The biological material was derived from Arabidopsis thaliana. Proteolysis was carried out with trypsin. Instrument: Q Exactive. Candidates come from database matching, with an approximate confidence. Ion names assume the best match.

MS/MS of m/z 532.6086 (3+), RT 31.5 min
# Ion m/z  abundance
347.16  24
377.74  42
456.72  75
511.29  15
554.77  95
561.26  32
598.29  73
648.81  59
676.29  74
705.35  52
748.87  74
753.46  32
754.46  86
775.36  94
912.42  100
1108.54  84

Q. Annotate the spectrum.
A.
347.16: y3+
561.26: y5+
676.29: y6+
775.36: y7+
912.42: y8+
456.72: y8++
1108.54: y10+
554.77: y10++
598.29: y11++
648.81: y12++
705.35: y13++
748.87: y14++

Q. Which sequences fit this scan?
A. VSLTSPVHVDVDDGR
Confidence in the match: 99%

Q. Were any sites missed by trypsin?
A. No site was missed.

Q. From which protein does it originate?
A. DEAD-box ATP-dependent RNA helicase 51 (RH51, Q9LIH9), residues 287 to 301; it is shared, with other genes numbering 1.